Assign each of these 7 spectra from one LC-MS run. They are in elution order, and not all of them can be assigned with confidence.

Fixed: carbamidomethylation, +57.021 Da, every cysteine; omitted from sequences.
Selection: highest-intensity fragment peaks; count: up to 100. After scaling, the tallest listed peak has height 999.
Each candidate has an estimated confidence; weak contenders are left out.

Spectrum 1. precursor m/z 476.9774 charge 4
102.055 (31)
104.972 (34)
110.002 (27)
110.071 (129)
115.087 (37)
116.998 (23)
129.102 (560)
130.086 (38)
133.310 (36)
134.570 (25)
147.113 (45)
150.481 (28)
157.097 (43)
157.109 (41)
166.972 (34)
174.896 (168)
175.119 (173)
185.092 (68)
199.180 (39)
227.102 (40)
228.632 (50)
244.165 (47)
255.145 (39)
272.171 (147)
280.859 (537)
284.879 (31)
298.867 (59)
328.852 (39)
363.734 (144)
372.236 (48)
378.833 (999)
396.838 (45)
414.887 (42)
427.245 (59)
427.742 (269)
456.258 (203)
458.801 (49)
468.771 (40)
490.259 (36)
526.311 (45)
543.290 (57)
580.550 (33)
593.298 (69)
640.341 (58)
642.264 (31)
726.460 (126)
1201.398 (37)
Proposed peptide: RSKS(ph)DGEAKPEPSPSPR (prob. 0.80) / RS(ph)KSDGEAKPEPSPSPR (prob. 0.05)
Fragment matches (first sequence):
- y4, 456.26
- y1, 175.12
- y2, 272.17
- y6, 640.34
- y5, 543.29
- y4^2, 228.63
- b3, 372.24
- y1-18, 157.11
- y2-17, 255.15
- immonium E, 102.06

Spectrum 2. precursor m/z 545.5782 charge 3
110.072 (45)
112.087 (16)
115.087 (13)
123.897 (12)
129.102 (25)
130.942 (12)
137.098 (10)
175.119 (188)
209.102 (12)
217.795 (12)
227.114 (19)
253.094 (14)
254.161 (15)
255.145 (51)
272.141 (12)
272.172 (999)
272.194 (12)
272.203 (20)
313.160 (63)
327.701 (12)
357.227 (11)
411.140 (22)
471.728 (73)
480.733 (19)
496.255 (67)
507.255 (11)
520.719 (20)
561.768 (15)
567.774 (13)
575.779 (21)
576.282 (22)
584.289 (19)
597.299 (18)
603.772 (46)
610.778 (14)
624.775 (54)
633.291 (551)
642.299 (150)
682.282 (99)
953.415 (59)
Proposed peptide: SRS(ph)PNRFDAHDPR (prob. 0.95)
Fragment matches:
- y2, 272.17
- b11-98^2, 633.29
- y1, 175.12
- b11^2, 682.28
- b8-98^2, 471.73
- b3-98, 313.16
- b10^2, 624.78
- y2-17, 255.15
- immonium H, 110.07
- b3, 411.14
- b10-98^2 M+1, 576.28
- b10-98^2, 575.78
- b8^2, 520.72
- b2-17, 227.11
- immonium R-17, 112.09
- y2-18, 254.16
- internal-HD, 253.09
- internal-AH, 209.10
- y8^2, 507.26

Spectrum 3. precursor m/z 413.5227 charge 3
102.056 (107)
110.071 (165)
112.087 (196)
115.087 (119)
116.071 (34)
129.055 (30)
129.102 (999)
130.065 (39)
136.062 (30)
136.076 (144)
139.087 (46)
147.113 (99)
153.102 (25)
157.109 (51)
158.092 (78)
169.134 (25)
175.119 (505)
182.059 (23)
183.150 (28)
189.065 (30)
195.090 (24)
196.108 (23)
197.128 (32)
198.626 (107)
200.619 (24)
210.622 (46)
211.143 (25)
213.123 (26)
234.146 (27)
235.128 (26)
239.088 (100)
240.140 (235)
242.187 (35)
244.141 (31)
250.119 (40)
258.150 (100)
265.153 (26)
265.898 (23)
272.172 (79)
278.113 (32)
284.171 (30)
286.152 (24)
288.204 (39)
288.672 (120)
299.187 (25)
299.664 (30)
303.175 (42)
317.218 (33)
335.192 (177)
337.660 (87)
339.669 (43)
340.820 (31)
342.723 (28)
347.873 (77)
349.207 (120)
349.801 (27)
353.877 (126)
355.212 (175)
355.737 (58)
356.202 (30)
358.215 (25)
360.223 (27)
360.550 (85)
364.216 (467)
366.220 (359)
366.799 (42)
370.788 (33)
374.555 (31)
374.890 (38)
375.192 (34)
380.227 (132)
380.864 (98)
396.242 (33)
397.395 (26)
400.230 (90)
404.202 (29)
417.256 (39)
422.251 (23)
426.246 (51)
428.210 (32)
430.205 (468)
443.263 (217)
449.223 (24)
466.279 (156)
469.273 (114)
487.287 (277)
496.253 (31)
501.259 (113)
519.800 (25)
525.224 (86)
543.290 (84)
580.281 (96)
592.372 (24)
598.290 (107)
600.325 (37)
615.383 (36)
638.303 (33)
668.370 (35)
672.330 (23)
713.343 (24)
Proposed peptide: SRADLES(ph)PQR (prob. 0.99)
Fragment matches:
- y1, 175.12
- b4, 430.21
- immonium R-17, 112.09
- immonium E, 102.06
- y5-98, 598.29
- prec-98^3, 380.86
- y3, 400.23
- b5, 543.29
- b3^2, 158.09
- y1-18, 157.11
- y2, 303.18
- b2, 244.14
- y4-98^2, 235.13
- y2-17, 286.15
- y8-98^2, 449.22
- y3^2, 200.62
- b6, 672.33

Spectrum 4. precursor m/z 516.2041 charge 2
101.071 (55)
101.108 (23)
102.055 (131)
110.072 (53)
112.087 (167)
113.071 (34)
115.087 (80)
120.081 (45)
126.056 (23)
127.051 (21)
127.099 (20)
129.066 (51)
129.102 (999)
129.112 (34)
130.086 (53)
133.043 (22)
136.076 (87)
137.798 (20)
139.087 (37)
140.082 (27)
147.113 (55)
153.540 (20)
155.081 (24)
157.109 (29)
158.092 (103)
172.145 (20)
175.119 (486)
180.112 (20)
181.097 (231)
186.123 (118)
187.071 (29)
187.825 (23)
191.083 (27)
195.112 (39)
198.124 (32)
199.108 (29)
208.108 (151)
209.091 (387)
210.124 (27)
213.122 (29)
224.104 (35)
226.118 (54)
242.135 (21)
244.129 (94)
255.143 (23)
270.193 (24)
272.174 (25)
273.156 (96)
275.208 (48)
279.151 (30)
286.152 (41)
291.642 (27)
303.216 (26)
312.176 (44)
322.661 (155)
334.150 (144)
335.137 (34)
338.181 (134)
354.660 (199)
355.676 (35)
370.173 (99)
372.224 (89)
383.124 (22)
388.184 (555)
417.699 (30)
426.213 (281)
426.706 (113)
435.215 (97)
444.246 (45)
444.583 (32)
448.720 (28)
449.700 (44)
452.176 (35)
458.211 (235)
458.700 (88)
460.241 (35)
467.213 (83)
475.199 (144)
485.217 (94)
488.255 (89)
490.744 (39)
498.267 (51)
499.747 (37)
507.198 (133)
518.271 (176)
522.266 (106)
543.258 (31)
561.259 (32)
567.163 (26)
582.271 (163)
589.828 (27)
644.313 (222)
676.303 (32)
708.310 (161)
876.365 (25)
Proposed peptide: QPGS(ph)PM(ox)YR (prob. 0.99)
Fragment matches:
- y1, 175.12
- b2-17, 209.09
- y6-98^2, 354.66
- y4-64, 518.27
- immonium R-17, 112.09
- y4, 582.27
- y6-98, 708.31
- b2-18, 208.11
- y2, 338.18
- prec-18^2, 507.20
- y1-17, 158.09
- y3, 485.22
- immonium Y, 136.08
- prec-98^2, 467.21
- a1, 101.07
- b2, 226.12
- y7^2, 452.18
- immonium R, 129.11
- a2, 198.12
- y1-18, 157.11
- y4^2, 291.64
- a3, 255.14

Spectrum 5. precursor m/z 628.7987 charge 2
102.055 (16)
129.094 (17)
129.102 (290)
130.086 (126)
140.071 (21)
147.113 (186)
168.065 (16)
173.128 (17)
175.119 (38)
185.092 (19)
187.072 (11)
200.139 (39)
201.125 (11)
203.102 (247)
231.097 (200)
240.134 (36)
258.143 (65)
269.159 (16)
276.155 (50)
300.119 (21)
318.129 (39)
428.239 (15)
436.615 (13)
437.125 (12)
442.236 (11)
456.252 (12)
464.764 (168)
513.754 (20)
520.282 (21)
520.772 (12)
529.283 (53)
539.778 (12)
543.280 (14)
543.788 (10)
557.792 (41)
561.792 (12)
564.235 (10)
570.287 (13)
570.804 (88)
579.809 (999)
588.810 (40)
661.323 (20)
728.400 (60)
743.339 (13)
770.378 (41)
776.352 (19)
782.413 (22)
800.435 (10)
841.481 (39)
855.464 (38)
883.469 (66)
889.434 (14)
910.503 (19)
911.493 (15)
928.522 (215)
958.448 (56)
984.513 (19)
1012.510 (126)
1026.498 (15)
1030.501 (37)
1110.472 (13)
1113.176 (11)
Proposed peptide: TESLNRS(ph)IEK (prob. 0.99)
Fragment matches:
- prec-98^2, 579.81
- y1-18, 129.10
- a2, 203.10
- y8-98, 928.52
- b2, 231.10
- y1, 147.11
- y8-98^2, 464.76
- y1-17, 130.09
- b9-98, 1012.51
- b8-98, 883.47
- y2-18, 258.14
- y6-98, 728.40
- y9-98^2, 529.28
- y2, 276.16
- b7-98, 770.38
- b3, 318.13
- y7-98, 841.48
- b3-18, 300.12
- y8^2, 513.75
- internal-SL-28, 173.13
- immonium E, 102.06
- y8, 1026.50
- b9, 1110.47
- internal-SL, 201.13
- b8-98^2, 442.24

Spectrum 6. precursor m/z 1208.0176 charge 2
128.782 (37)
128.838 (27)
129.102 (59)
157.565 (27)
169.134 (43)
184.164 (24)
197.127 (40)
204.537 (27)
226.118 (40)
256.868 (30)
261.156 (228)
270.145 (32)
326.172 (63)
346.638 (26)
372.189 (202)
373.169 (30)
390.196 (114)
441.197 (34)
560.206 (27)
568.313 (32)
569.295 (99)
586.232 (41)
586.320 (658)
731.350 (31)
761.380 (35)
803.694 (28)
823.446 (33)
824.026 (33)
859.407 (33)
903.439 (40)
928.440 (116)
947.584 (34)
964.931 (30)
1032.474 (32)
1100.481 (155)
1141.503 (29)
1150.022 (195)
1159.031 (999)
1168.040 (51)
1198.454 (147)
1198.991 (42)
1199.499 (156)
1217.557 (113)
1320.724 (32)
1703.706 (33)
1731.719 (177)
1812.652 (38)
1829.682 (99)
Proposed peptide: STVTGERQS(ph)GDGQESTEPVENK (prob. 0.85)
Fragment matches:
- prec-98^2, 1159.03
- y5, 586.32
- y2, 261.16
- y3-18, 372.19
- b17-98, 1731.72
- prec-17^2, 1199.50
- b11-98, 1100.48
- b11, 1198.45
- b9-98, 928.44
- y3, 390.20
- y11, 1217.56
- y5-17, 569.30
- b17, 1829.68
- y1-18, 129.10
- internal-PV-28, 169.13
- prec-18^2, 1198.99
- y8, 903.44
- internal-PV, 197.13
- b17-17, 1812.65
- b8, 859.41
- y9, 1032.47
- b3-18, 270.15
- y5-18, 568.31
- b7, 731.35
- y3-17, 373.17
- y18-98^2, 964.93

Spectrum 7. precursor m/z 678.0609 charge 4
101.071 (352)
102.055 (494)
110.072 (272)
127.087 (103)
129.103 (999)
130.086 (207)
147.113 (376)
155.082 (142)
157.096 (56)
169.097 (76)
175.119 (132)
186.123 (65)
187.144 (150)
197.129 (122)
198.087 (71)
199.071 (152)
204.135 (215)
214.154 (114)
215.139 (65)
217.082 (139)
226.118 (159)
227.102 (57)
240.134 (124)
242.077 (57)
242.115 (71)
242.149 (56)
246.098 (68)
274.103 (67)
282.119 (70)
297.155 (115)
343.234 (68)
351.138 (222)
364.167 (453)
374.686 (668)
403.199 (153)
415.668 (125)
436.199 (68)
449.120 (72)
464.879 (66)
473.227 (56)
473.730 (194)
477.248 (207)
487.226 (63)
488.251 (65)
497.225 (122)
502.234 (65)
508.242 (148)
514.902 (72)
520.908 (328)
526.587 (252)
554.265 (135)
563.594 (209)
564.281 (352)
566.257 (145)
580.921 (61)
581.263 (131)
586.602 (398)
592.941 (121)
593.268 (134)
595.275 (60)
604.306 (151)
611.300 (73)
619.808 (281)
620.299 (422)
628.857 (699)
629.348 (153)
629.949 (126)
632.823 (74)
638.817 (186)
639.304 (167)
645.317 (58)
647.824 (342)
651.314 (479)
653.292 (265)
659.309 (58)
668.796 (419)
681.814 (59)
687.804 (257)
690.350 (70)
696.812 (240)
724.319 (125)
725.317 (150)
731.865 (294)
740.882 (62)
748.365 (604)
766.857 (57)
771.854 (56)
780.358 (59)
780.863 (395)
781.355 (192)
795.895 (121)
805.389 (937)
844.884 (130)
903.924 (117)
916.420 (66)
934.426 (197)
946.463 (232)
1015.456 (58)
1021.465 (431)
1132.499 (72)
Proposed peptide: GSHS(ph)PQRPQLHSPAQSEGPSSLCGK (prob. 0.95)
Fragment matches:
- y1-18, 129.10
- y8, 805.39
- y7^2, 374.69
- y7, 748.37
- immonium E, 102.06
- y6, 651.31
- y3, 364.17
- y10, 1021.47
- b14^2, 780.86
- y1, 147.11
- immonium Q, 101.07
- y5, 564.28
- b12-98^2, 647.82
- b14^3, 520.91
- b14-98^2, 731.87
- immonium H, 110.07
- b11^2, 653.29
- b12-18^2, 687.80
- b12^2, 696.81
- b4-98, 351.14
- y2, 204.14
- b15^3, 563.59
- y1-17, 130.09
- y4, 477.25
- y9, 934.43
- internal-PQ, 226.12
- y8^2, 403.20
- internal-SE-18, 199.07
- b11-98^2, 604.31
- y11-18^2, 566.26
- internal-GP, 155.08
- internal-SE, 217.08
- b15^2, 844.88
- b7^2, 415.67
- b13^3, 497.23
- b15-98^2, 795.90
- b17-98^2, 903.92
- internal-PAQ, 297.16
- internal-QL-28, 214.15
- internal-GP-28, 127.09
- internal-PA, 169.10
- b4, 449.12
- y11-17, 1132.50
- internal-GPS, 242.12
- b3, 282.12
- internal-SEG, 274.10
- y9-18, 916.42
- b12^3, 464.88
- y10-18^2, 502.23
- y2-18, 186.12
- y13^2, 659.31
- internal-QL, 242.15
- b14-18^2, 771.85

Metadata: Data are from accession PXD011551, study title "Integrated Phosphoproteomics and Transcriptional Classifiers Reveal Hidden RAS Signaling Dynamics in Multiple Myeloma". Sample origin: Homo sapiens. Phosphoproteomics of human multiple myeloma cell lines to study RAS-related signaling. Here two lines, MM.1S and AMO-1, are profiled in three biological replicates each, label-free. Sample conditions: health: multiple myeloma; strain: MM.1S; extract: phosphopeptide enrichment (Fe3+-IMAC). Proteins were subjected to digestion with trypsin. The measurements used Q Exactive Plus as the mass spectrometer and HCD for fragmentation.